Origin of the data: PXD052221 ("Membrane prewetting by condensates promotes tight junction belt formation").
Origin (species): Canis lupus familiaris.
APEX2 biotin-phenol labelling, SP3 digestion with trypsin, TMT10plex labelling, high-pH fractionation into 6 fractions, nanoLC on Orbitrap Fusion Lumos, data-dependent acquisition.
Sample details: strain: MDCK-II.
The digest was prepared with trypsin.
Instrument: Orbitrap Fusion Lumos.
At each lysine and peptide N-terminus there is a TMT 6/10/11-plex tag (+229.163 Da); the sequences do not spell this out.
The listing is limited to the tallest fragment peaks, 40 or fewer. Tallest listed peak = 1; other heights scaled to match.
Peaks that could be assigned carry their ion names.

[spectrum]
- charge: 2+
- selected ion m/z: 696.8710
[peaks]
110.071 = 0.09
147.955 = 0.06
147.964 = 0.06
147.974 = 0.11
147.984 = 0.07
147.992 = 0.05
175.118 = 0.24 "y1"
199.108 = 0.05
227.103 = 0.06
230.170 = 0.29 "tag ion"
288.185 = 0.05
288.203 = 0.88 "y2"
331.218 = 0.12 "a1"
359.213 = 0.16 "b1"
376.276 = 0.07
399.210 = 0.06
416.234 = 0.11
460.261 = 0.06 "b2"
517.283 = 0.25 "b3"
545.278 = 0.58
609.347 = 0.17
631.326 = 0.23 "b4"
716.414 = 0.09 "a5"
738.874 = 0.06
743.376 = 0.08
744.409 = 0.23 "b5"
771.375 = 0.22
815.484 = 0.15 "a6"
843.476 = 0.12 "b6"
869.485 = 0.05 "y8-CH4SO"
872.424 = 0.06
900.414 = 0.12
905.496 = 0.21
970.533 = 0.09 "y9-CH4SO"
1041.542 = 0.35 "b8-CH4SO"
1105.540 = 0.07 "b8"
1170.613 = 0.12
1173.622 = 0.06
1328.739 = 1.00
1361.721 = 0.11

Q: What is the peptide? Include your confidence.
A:
* ETGNLVM(ox)DIR (0.99)

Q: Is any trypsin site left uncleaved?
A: No missed cleavages.

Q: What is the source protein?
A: LIM domain 7 (LMO7, A0A8C0QLF0), residues 1219 to 1228.

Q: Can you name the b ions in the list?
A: b1, b2, b3, b4, b5, b6 and b8.